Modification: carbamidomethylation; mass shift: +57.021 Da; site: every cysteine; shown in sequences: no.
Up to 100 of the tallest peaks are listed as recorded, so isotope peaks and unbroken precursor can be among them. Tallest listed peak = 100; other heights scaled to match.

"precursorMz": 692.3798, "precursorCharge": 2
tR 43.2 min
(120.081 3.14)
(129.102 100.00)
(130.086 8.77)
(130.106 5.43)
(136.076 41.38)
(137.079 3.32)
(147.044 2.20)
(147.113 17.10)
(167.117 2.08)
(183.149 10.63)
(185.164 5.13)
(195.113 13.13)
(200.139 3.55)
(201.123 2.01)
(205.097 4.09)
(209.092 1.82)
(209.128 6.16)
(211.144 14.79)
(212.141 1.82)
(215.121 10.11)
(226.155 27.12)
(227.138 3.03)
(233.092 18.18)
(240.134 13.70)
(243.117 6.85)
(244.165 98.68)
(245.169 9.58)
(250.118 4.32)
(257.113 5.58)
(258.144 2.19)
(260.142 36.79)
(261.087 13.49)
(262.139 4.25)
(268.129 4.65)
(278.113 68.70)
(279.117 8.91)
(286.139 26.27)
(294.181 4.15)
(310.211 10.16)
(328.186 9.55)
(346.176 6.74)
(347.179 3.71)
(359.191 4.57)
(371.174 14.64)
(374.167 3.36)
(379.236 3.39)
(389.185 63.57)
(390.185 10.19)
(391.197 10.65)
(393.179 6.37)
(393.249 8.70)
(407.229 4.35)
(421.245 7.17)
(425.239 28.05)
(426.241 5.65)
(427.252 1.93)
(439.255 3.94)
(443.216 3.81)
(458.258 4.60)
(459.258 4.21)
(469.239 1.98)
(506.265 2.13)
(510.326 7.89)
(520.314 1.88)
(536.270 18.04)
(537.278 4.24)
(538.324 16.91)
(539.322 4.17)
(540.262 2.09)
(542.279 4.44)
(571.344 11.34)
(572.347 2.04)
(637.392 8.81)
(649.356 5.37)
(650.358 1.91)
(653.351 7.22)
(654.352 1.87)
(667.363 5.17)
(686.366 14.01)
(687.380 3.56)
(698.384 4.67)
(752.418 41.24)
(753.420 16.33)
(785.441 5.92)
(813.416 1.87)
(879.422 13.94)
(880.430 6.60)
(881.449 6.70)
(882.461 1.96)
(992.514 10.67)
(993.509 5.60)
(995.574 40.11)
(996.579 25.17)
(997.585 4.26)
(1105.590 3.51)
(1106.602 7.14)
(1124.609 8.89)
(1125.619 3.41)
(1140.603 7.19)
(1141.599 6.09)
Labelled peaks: 147.113 [y1] | 244.165 [y2] | 359.191 [y3] | 458.258 [y4] | 571.344 [y5] | 686.366 [y6] | 785.441 [y7] | 995.574 [y9] | 1124.609 [y10] | 260.142 [b2] | 389.185 [b3] | 698.384 [b6] | 813.416 [b7] | 1140.603 [b10] | 129.102 [y1-H2O] | 130.086 [y1-NH3] | 226.155 [y2-H2O] | 227.138 [y2-NH3] | 1106.602 [y10-H2O] | 243.117 [b2-NH3] | 371.174 [b3-H2O] | 310.211 [internal PLV] | 328.186 [internal LVD] | 425.239 [internal PLVD] | 427.252 [internal VDIV] | 439.255 [internal EPLV] | 443.216 [internal DIVD] | 538.324 [internal PLVDI] | 637.392 [internal PLVDIV] | 130.106 [y1-H2O+i] | 245.169 [y2+i] | 390.185 [b3+i] | 426.241 [internal PLVD+i] | 572.347 [y5+i] | 996.579 [y9+i] | 997.585 [y9+2i] | 1125.619 [y10+i] | 1141.599 [b10+i]
Ranking: {"MKEPLVDIVDPK": "confident, 99%"}
PTMs: none | Formula: C62H106N14O19S | Bonds covered: 9 of 11 | Organism: Homo sapiens | Neutral mass: 1382.745 Da | Stretches of unproven order: M1-K2, P4-L5
Likely interfering peptide: YNILGTNTIMDK (2+, m/z 691.85): 262.139 [y2] | 278.113 [b2] | 391.197 [b3] | 393.179 [y3] | 506.265 [y4] | 879.422 [y8] | 1105.590 [y10]

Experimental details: Sample origin: Homo sapiens. The data were collected using HCD fragmentation.